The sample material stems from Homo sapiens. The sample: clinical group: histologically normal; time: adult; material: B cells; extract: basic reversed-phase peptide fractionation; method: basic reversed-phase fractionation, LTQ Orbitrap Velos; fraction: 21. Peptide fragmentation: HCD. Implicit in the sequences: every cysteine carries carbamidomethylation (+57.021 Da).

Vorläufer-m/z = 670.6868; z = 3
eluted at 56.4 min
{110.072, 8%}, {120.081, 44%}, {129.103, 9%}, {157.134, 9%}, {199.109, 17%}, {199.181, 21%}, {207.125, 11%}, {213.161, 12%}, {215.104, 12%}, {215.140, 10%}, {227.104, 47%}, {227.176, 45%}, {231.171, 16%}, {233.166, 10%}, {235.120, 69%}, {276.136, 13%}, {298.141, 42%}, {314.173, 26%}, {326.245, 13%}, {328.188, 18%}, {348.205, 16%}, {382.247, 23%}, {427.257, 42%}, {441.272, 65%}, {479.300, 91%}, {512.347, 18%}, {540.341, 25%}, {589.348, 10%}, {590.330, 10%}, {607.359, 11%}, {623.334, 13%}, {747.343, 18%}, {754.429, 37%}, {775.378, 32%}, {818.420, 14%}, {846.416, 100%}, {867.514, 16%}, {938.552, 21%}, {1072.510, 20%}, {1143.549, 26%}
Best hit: VGGERFEAPEALFQPHLI
Reliability: very likely
Runners-up: none close
Mods: none; Calculated mass: 2009.0371 Da; Precursor error: +0.8 ppm; Organism: Homo sapiens; Neutral mass: 2009.039 Da
Ions assigned:
{110.072, 8%} <immonium H>, {120.081, 44%} <immonium F>, {129.103, 9%} <a2+>, {157.134, 9%} <?>, {199.109, 17%} <internal-PE-CO>, {199.181, 21%} <?>, {207.125, 11%} <internal-PH-CO>, {213.161, 12%} <?>, {215.104, 12%} <?>, {215.140, 10%} <?>, {227.104, 47%} <internal-PE>, {227.176, 45%} <y2-H2O+>, {231.171, 16%} <?>, {233.166, 10%} <?>, {235.120, 69%} <internal-PH>, {276.136, 13%} <internal-FQ>, {298.141, 42%} <internal-EAP>, {314.173, 26%} <internal-EAL>, {326.245, 13%} <?>, {328.188, 18%} <?>, {348.205, 16%} <internal-PHL>, {382.247, 23%} <y3+>, {427.257, 42%} <?>, {441.272, 65%} <?>, {479.300, 91%} <y4+>, {512.347, 18%} <?>, {540.341, 25%} <?>, {589.348, 10%} <?>, {590.330, 10%} <y5-NH3+>, {607.359, 11%} <y5+>, {623.334, 13%} <?>, {747.343, 18%} <?>, {754.429, 37%} <y6+>, {775.378, 32%} <b7+>, {818.420, 14%} <a8+>, {846.416, 100%} <b8+>, {867.514, 16%} <y7+>, {938.552, 21%} <y8+>, {1072.510, 20%} <b10+>, {1143.549, 26%} <b11+>